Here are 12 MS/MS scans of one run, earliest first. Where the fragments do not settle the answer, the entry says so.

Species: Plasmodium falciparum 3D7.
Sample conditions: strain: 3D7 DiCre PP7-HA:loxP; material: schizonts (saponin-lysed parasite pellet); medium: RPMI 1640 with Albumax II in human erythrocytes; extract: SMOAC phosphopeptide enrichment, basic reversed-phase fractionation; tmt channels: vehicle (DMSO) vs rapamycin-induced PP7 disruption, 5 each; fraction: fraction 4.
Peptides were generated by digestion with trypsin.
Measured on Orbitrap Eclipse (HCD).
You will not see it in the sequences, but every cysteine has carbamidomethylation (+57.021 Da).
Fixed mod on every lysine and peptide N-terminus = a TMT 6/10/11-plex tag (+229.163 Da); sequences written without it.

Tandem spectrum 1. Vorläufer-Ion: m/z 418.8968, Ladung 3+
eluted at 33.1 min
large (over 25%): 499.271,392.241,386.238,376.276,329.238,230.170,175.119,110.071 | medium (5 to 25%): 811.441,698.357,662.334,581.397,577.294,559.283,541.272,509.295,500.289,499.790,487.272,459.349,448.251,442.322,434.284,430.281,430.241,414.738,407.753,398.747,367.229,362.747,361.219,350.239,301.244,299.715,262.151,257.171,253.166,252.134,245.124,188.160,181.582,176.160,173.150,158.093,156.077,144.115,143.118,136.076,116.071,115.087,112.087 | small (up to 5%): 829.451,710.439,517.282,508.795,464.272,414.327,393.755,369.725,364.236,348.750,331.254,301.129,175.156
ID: VIRES(+79.97)VSR, confident
Error: -0.8 ppm
Intensity explained: 45%
Bond coverage: 7 of 7
Protein match: Serine/arginine-rich splicing factor 1 (PF3D7_0517300, Q8I3T5)
Taxon: Plasmodium falciparum
Order not fixed by the main ion series: none
Marked peaks:
m/z 230.170: tag ion
m/z 329.238: b1
m/z 386.238: parent-H3PO4 3+
m/z 175.119: y1
m/z 442.322: b2
m/z 559.283: y5-H3PO4
m/z 262.151: y2
m/z 301.244: a1
m/z 299.715: b3 2+
m/z 112.087: R-NH3 immonium
m/z 430.241: y4-H3PO4
m/z 245.124: y2-NH3
m/z 158.093: y1-NH3
m/z 398.747: b5-H3PO4 2+
m/z 581.397: b3-NH3
m/z 361.219: y3
m/z 414.738: y7-H3PO4 2+
m/z 364.236: b4 2+
m/z 710.439: b4-NH3
m/z 414.327: a2

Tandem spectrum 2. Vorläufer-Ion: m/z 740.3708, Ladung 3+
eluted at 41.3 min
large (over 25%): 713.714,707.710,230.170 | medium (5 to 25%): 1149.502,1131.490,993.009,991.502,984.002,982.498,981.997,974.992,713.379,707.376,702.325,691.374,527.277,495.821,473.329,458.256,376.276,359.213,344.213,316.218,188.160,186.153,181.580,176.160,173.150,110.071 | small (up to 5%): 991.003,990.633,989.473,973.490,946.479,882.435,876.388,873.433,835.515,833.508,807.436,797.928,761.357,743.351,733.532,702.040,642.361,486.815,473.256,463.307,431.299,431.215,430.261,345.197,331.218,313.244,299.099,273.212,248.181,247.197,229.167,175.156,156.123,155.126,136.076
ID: NNS(+79.97)SECLDEQKK, fairly confident
Error: -0.2 ppm
Intensity explained: 46%
Bond coverage: 7 of 11
Protein match: Aurora kinase (PF3D7_0309200, O77328)
Taxon: Plasmodium falciparum
Order not fixed by the main ion series: S4-D8
Marked peaks:
m/z 230.170: tag ion
m/z 707.710: parent-H3PO4 3+
m/z 376.276: y1
m/z 495.821: y4 2+
m/z 344.213: b1
m/z 458.256: b2
m/z 1131.490: b8-H3PO4
m/z 527.277: b3-H3PO4
m/z 316.218: a1
m/z 743.351: b5-H3PO4
m/z 797.928: y9 2+
m/z 486.815: y4-H2O 2+
m/z 431.299: y3 2+
m/z 733.532: y2
m/z 430.261: a2
m/z 990.633: y4
m/z 873.433: b11-H3PO4 2+

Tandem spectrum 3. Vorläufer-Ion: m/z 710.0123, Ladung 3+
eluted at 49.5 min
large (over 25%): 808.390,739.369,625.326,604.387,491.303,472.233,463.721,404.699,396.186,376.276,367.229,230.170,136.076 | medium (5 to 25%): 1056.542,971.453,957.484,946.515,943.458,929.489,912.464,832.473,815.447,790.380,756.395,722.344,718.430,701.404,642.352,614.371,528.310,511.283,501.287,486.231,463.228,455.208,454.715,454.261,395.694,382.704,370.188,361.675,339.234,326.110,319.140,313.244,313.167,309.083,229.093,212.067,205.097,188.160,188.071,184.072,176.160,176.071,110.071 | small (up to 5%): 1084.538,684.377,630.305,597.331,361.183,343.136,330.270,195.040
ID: HSGNNS(+79.97)YINNNLDK, confident
Error: -0.1 ppm
Intensity explained: 71%
Bond coverage: 11 of 13
Protein match: Major facilitator superfamily-related transporter, putative (PF3D7_0614300, C6KSY4)
Taxon: Plasmodium falciparum
Order not fixed by the main ion series: S6-I8
Marked peaks:
m/z 230.170: tag ion
m/z 376.276: y1
m/z 404.699: b6-H3PO4 2+
m/z 491.303: y2
m/z 808.390: b6-H3PO4
m/z 625.326: b4
m/z 367.229: b1
m/z 604.387: y3
m/z 136.076: Y immonium
m/z 739.369: b5
m/z 971.453: b7-H3PO4
m/z 718.430: y4
m/z 946.515: y6
m/z 454.261: b2
m/z 313.167: b4 2+
m/z 370.188: b5 2+
m/z 929.489: y6-NH3
m/z 229.093: int NN
m/z 511.283: b3
m/z 832.473: y5
m/z 486.231: b7-H3PO4 2+
m/z 339.234: a1
m/z 701.404: y4-NH3
m/z 722.344: b5-NH3
m/z 361.675: b5-NH3 2+
m/z 110.071: H immonium
m/z 815.447: y5-NH3
m/z 597.331: a4
m/z 1084.538: b8-H3PO4
m/z 361.183: b5-H2O 2+
m/z 343.136: int NNN

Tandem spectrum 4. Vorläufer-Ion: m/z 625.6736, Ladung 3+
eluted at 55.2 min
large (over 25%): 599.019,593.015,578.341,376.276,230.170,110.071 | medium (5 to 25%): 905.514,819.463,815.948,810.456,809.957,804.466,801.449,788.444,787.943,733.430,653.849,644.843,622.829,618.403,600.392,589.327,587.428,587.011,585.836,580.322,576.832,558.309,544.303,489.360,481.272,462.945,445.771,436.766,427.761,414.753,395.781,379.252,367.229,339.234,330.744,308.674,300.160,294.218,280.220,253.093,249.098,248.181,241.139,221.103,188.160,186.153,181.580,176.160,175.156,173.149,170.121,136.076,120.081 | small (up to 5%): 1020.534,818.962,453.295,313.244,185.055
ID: KTS(+79.97)DTADELK, leaning; KT(+79.97)SDTADELK, doubtful
Protein match: phosphoinositide 5-phosphatase (PF3D7_0705500, Q8IC15)
Taxon: Plasmodium falciparum
Marked peaks for the leading candidate:
m/z 230.170: tag ion
m/z 376.276: y1
m/z 593.015: parent-H3PO4 3+
m/z 618.403: y3
m/z 436.766: b4-H3PO4 2+
m/z 489.360: y2
m/z 905.514: y6
m/z 580.322: b7-H3PO4 2+
m/z 733.430: y4
m/z 804.466: y5
m/z 379.252: b3-H3PO4 2+
m/z 600.392: y3-H2O
m/z 587.428: b1
m/z 294.218: b1 2+
m/z 644.843: b8-H3PO4 2+
m/z 1020.534: y7

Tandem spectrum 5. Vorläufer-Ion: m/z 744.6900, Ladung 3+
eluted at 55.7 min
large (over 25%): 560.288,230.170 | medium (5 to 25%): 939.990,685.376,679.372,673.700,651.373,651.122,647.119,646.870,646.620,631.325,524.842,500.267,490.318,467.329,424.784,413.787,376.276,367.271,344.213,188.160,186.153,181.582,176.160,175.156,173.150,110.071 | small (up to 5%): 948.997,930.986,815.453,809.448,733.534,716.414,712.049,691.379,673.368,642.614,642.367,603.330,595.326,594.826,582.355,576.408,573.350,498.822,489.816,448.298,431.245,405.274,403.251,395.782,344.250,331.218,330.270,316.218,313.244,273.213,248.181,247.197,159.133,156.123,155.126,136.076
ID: NSS(+79.97)YNNLS(+79.97)DDKK, tentative; NSS(+79.97)Y(+79.97)NNLSDDKK, doubtful; NSSY(+79.97)NNLS(+79.97)DDKK, doubtful
Protein match: PH domain-containing protein (PF3D7_1141300, Q8IHV2)
Taxon: Plasmodium falciparum
Marked peaks for the leading candidate:
m/z 230.170: tag ion
m/z 376.276: y1
m/z 367.271: y2 2+
m/z 344.213: b1
m/z 424.784: y3 2+
m/z 500.267: b3-H3PO4
m/z 431.245: b2
m/z 316.218: a1
m/z 733.534: y2
m/z 136.076: Y immonium
m/z 573.350: y6-H3PO4 2+
m/z 403.251: a2

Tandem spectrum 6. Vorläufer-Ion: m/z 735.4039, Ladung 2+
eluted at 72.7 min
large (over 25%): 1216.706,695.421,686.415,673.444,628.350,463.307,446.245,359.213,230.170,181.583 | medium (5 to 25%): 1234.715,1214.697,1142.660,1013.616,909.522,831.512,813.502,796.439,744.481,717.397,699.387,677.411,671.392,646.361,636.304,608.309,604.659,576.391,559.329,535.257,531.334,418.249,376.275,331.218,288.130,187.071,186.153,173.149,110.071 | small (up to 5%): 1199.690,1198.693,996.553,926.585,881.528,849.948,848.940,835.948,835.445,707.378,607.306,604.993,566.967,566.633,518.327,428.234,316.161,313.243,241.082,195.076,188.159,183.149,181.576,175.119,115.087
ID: ESLS(+79.97)APISK, confident
Error: -0.8 ppm
Intensity explained: 61%
Bond coverage: 8 of 8
Protein match: Regulator of chromosome condensation, putative (PF3D7_0711500, C0H4M6)
Taxon: Plasmodium falciparum
Order not fixed by the main ion series: none
Marked peaks:
m/z 686.415: parent-H3PO4 2+
m/z 230.170: tag ion
m/z 673.444: y4
m/z 628.350: b4-H3PO4
m/z 463.307: y2
m/z 359.213: b1
m/z 446.245: b2
m/z 699.387: b5-H3PO4
m/z 376.275: y1
m/z 331.218: a1
m/z 813.502: y6-H3PO4
m/z 744.481: y5
m/z 531.334: a3
m/z 559.329: b3
m/z 1013.616: y8-H3PO4
m/z 909.522: b7-H3PO4
m/z 418.249: a2
m/z 796.439: b6-H3PO4
m/z 576.391: y3
m/z 926.585: y7-H3PO4
m/z 428.234: b2-H2O
m/z 996.553: b8-H3PO4

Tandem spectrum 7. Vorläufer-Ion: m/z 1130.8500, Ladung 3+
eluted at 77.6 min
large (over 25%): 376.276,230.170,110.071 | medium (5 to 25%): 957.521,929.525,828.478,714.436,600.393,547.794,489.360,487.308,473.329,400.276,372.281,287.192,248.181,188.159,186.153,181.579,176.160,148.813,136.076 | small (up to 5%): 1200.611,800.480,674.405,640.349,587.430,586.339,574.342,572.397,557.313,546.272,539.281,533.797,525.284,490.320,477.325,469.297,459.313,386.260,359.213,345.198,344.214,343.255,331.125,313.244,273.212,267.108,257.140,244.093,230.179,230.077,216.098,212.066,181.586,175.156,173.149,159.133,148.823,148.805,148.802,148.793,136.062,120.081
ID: GISLNNEHFENDTNDVLNS(+79.97)DDM(+15.99)NTK, leaning; GISLNNEHFENDT(+79.97)NDVLNSDDM(+15.99)NTK, doubtful
Protein match: DNA2/NAM7 helicase, putative (PF3D7_1010200, Q8IJU3)
Taxon: Plasmodium falciparum
Marked peaks for the leading candidate:
m/z 230.170: tag ion
m/z 110.071: H immonium
m/z 376.276: y1
m/z 957.521: b7
m/z 487.308: b3
m/z 828.478: b6
m/z 714.436: b5
m/z 287.192: b1
m/z 929.525: a7
m/z 600.393: b4
m/z 547.794: b8 2+
m/z 400.276: b2
m/z 372.281: a2
m/z 477.325: y2
m/z 572.397: a4
m/z 120.081: F immonium
m/z 469.297: b3-H2O
m/z 800.480: a6
m/z 674.405: y4-CH4SO
m/z 459.313: a3
m/z 574.342: y3-NH3
m/z 331.125: int NDT
m/z 539.281: b8-NH3 2+

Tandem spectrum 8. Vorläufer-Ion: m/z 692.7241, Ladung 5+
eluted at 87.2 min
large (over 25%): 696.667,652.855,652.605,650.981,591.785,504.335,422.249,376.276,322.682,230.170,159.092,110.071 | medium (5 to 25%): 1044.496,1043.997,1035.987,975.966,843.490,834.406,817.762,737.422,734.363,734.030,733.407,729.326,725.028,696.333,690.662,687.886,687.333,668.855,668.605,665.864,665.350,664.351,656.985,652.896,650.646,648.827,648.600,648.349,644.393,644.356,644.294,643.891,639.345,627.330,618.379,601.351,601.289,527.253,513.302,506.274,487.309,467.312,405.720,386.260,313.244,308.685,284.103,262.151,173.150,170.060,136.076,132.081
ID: REEPS(+79.97)QEDLYGYRDHIWNEDNQK, fairly confident
Error: -2.7 ppm
Intensity explained: 45%
Bond coverage: 5 of 22
Protein match: Histone-lysine N-methyltransferase SET7 (PF3D7_1115200, Q8IIL1)
Taxon: Plasmodium falciparum
Order not fixed by the main ion series: R1-E3, P4-E19
Marked peaks:
m/z 230.170: tag ion
m/z 376.276: y1
m/z 159.092: W immonium
m/z 110.071: H immonium
m/z 591.785: b8-H3PO4 2+
m/z 504.335: y2
m/z 322.682: b3 2+
m/z 487.309: y2-NH3
m/z 618.379: y3
m/z 136.076: Y immonium
m/z 405.720: b5-H3PO4 2+
m/z 733.407: y4
m/z 627.330: b3-NH3
m/z 644.356: b3
m/z 601.351: y3-NH3
m/z 1043.997: b15-H3PO4 2+

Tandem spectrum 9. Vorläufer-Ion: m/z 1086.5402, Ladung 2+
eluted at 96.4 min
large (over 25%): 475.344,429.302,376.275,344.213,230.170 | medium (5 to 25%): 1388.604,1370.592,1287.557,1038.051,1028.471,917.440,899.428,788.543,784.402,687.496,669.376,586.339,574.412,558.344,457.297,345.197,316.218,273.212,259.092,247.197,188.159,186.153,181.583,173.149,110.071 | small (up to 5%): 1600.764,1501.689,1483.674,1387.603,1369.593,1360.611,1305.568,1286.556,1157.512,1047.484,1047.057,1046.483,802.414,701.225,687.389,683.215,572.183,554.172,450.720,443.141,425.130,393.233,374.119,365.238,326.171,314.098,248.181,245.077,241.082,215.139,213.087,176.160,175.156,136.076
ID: NIET(+79.97)DDEEETLVVK, tentative; NIETDDEEET(+79.97)LVVK, tentative
Protein match: Mature parasite-infected erythrocyte surface antigen (PF3D7_0500800, Q8I492)
Taxon: Plasmodium falciparum
Marked peaks for the leading candidate:
m/z 230.170: tag ion
m/z 344.213: b1
m/z 376.275: y1
m/z 475.344: y2
m/z 429.302: a2
m/z 457.297: b2
m/z 316.218: a1
m/z 586.339: b3
m/z 574.412: y3
m/z 784.402: b5-H3PO4
m/z 899.428: b6-H3PO4
m/z 669.376: b4-H3PO4
m/z 687.496: y4
m/z 1388.604: b10-H3PO4 isotope
m/z 558.344: a3
m/z 1028.471: b7-H3PO4
m/z 788.543: y5
m/z 259.092: int EE
m/z 1157.512: b8-H3PO4
m/z 1286.556: b9-H3PO4
m/z 1387.603: b10-H3PO4
m/z 241.082: int EE-H2O
m/z 245.077: int DE
m/z 374.119: int DEE
m/z 215.139: int TL

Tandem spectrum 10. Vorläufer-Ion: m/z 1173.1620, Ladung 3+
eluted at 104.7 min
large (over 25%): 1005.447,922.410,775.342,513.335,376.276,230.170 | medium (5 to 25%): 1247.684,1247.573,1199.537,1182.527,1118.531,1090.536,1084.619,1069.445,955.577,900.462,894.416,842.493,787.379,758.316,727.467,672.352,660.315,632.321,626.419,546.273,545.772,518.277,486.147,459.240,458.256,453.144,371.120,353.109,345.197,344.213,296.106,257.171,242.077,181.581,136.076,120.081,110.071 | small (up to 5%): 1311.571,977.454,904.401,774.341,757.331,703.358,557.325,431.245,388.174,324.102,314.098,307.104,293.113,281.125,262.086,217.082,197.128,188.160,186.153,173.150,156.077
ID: DNSNDFM(+15.99)LEGS(+79.97)DEDDTCYELDTLHK, leaning; DNSNDFM(+15.99)LEGSDEDDT(+79.97)CYELDTLHK, doubtful
Protein match: ABC transporter I family member 1, putative (PF3D7_0319700, O97278)
Taxon: Plasmodium falciparum
Marked peaks for the leading candidate:
m/z 775.342: b5
m/z 230.170: tag ion
m/z 376.276: y1
m/z 513.335: y2
m/z 922.410: b6
m/z 1005.447: b7-CH4SO
m/z 727.467: y4
m/z 110.071: H immonium
m/z 894.416: a6
m/z 842.493: y5
m/z 345.197: b1
m/z 1069.445: b7
m/z 120.081: F immonium
m/z 626.419: y3
m/z 660.315: b4
m/z 257.171: y2 2+
m/z 546.273: b3
m/z 955.577: y6
m/z 459.240: b2
m/z 136.076: Y immonium
m/z 1247.573: b9-CH4SO
m/z 1118.531: b8-CH4SO
m/z 296.106: int CY-CO
m/z 1084.619: y7
m/z 758.316: b5-NH3
m/z 632.321: a4
m/z 518.277: a3
m/z 1182.527: b8
m/z 1247.684: y8
m/z 453.144: int CYE
m/z 262.086: int TC
m/z 293.113: int YE
m/z 757.331: b5-H2O
m/z 1311.571: b9
m/z 217.082: int DT
m/z 324.102: int CY
m/z 431.245: a2
m/z 904.401: b6-H2O

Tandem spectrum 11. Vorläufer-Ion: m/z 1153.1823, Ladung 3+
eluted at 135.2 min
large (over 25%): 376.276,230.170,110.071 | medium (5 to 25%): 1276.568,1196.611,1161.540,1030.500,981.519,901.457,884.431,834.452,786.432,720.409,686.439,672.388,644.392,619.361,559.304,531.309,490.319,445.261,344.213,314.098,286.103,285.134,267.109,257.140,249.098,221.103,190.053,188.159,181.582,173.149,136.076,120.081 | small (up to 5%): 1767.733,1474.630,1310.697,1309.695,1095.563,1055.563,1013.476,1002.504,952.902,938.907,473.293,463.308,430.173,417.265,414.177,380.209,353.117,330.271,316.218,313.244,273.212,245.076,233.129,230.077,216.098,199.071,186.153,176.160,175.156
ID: NTNLNDEMDS(+79.97)EYEHFLTNFNTENK, leaning; NTNLNDEMDSEY(+79.97)EHFLTNFNTENK, doubtful
Protein match: serine--tRNA ligase (PF3D7_0717700, Q8IBS3)
Taxon: Plasmodium falciparum
Marked peaks for the leading candidate:
m/z 230.170: tag ion
m/z 110.071: H immonium
m/z 376.276: y1
m/z 901.457: b6
m/z 559.304: b3
m/z 490.319: y2
m/z 1030.500: b7
m/z 344.213: b1
m/z 136.076: Y immonium
m/z 672.388: b4
m/z 445.261: b2
m/z 1161.540: b8
m/z 619.361: y3
m/z 786.432: b5
m/z 1196.611: y8
m/z 267.109: int EH
m/z 644.392: a4
m/z 834.452: y5
m/z 257.140: int HF-CO
m/z 720.409: y4
m/z 981.519: y6
m/z 249.098: int EH-H2O
m/z 120.081: F immonium
m/z 531.309: a3
m/z 285.134: int HF
m/z 884.431: b6-NH3
m/z 1276.568: b9
m/z 1095.563: y7
m/z 1310.697: y9 isotope
m/z 414.177: int EHF
m/z 1309.695: y9
m/z 1474.630: b11-H3PO4
m/z 430.173: int YEH
m/z 316.218: a1
m/z 216.098: int TN
m/z 1002.504: a7
m/z 473.293: y2-NH3
m/z 417.265: a2
m/z 245.076: int DE
m/z 230.077: int ND
m/z 1013.476: b7-NH3

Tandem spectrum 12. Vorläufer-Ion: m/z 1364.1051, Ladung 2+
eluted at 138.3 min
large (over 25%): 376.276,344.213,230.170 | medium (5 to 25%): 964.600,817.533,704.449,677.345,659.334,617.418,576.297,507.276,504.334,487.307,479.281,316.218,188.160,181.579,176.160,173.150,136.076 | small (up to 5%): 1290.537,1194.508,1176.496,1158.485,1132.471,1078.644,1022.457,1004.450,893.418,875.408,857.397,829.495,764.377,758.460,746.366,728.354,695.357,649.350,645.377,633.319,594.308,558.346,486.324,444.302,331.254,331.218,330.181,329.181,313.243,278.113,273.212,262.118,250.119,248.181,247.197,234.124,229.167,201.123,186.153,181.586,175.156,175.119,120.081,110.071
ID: NYSTS(+79.97)EEGDNY(+79.97)NFLSIQK, fairly confident; NYST(+79.97)SEEGDNY(+79.97)NFLSIQK, doubtful
Error: +1.3 ppm
Intensity explained: 74%
Bond coverage: 11 of 17
Protein match: RING zinc finger protein, putative (PF3D7_0415800, Q8I1S9)
Taxon: Plasmodium falciparum
Order not fixed by the main ion series: S5-Y11
Marked peaks for the leading candidate:
m/z 230.170: tag ion
m/z 344.213: b1
m/z 376.276: y1
m/z 504.334: y2
m/z 479.281: a2
m/z 704.449: y4
m/z 507.276: b2
m/z 576.297: b3-H2O
m/z 316.218: a1
m/z 617.418: y3
m/z 817.533: y5
m/z 487.307: y2-NH3
m/z 677.345: b4-H2O
m/z 136.076: Y immonium
m/z 964.600: y6
m/z 486.324: y2-H2O
m/z 594.308: b3
m/z 120.081: F immonium
m/z 1078.644: y7
m/z 262.118: int NF
m/z 1194.508: b9-H3PO4
m/z 1022.457: b7-H3PO4
m/z 234.124: int NF-CO
m/z 764.377: b5-H3PO4
m/z 201.123: int LS
m/z 695.357: b4
m/z 893.418: b6-H3PO4
m/z 329.181: int SIQ